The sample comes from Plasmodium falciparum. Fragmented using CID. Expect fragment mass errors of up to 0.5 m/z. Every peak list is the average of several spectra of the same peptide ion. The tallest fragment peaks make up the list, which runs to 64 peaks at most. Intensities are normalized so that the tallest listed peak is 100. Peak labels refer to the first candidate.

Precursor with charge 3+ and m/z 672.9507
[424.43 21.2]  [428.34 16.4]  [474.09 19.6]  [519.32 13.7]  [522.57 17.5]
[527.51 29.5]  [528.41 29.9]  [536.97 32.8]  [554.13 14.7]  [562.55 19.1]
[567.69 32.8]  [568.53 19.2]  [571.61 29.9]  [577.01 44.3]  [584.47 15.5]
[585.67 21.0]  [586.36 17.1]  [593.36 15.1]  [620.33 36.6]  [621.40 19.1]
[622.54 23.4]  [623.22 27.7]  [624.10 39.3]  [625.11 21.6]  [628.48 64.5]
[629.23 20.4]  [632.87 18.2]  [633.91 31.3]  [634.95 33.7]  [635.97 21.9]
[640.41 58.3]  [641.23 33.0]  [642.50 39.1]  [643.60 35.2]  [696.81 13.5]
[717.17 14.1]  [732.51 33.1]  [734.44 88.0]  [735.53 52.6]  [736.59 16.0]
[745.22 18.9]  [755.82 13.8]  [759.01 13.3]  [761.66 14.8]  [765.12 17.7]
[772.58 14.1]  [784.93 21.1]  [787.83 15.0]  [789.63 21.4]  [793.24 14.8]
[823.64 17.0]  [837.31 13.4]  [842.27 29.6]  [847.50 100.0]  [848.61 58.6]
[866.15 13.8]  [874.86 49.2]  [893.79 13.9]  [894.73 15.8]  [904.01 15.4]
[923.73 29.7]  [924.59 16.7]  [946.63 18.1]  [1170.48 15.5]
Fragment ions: 424.43 (y6²⁺), 474.09 (y7²⁺ or a4), 519.32 (b5-H3PO4), 567.69 (y9²⁺), 585.67 (b10²⁺), 593.36 (b11-H3PO4²⁺), 620.33 (y4), 621.40 (y4 isotope), 640.41 (precursor-H3PO4³⁺), 642.50 (b11²⁺), 734.44 (y5), 735.53 (y5 isotope), 842.27 (y13²⁺), 847.50 (y6), 848.61 (y6 isotope), 923.73 (y14²⁺), 946.63 (y7), 1170.48 (b10)
Candidates, best first: {"GNYS[Phospho]DHESTVINYFYK": 0.65, "GNYSDHES[Phospho]TVINYFYK": 0.30}
The peaks do not settle the modification site.